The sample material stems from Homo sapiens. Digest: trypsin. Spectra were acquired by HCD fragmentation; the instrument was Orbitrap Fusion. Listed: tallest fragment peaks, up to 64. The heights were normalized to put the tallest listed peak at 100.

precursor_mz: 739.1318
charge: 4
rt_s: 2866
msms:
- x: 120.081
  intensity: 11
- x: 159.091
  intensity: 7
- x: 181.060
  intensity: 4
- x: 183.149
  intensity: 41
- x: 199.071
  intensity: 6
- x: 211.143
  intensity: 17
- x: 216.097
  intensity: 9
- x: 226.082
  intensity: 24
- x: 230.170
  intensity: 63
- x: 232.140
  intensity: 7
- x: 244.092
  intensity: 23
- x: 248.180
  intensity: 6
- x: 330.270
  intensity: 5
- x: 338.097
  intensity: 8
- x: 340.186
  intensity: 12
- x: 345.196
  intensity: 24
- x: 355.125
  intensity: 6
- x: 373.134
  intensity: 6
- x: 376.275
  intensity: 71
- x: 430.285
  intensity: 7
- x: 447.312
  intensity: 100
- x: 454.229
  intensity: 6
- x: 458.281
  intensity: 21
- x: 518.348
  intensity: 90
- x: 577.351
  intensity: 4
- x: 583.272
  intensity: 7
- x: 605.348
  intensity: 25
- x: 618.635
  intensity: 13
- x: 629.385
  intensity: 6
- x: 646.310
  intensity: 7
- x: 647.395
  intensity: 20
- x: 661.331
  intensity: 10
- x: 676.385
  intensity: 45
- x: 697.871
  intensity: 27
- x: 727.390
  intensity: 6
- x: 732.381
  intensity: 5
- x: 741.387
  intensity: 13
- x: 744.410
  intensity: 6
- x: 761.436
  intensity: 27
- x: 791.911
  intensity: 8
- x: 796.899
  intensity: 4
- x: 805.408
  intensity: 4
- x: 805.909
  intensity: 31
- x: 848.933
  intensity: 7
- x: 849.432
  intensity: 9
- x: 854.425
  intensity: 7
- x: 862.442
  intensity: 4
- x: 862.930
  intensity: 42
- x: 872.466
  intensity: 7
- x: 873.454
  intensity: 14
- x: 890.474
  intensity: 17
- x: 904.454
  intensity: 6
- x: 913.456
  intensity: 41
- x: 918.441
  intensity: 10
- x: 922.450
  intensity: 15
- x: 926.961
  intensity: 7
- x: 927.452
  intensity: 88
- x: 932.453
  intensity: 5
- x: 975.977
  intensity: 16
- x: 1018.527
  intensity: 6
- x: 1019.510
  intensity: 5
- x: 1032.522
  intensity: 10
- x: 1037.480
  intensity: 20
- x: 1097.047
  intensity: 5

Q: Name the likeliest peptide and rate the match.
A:
1. [TMT6plex]-DIFAMDDK[TMT6plex]SENEPIENEAAK[TMT6plex] | confident, 99%

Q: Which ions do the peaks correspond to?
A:
| m/z | ion |
|---|---|
| 120.081 | imm. F |
| 183.149 | internal PI-CO |
| 211.143 | internal PI |
| 216.097 | internal EN-CO |
| 226.082 | internal EN-H2O |
| 230.170 | cleaved tag |
| 244.092 | internal EN |
| 340.186 | internal EPI |
| 345.196 | b1 |
| 355.125 | internal ENE-H2O |
| 373.134 | internal ENE |
| 376.275 | y1 |
| 430.285 | a2 |
| 447.312 | y2 |
| 454.229 | internal NEPI |
| 458.281 | b2 |
| 518.348 | y3 |
| 577.351 | a3 |
| 583.272 | internal PIENE |
| 605.348 | b3 |
| 629.385 | y4-H2O |
| 647.395 | y4 |
| 676.385 | b4 |
| 697.871 | b8++ |
| 732.381 | b9-H2O++ |
| 741.387 | b9++ |
| 744.410 | y5-NH3 |
| 761.436 | y5 |
| 796.899 | b10-H2O++ |
| 805.909 | b10++ |
| 862.930 | b11++ |
| 872.466 | y6-H2O |
| 873.454 | y6-NH3 |
| 890.474 | y6 |
| 918.441 | b12-H2O++ |
| 922.450 | b6 |
| 927.452 | b12++ |
| 975.977 | b13++ |
| 1032.522 | b14++ |
| 1037.480 | b7 |
| 1097.047 | b15++ |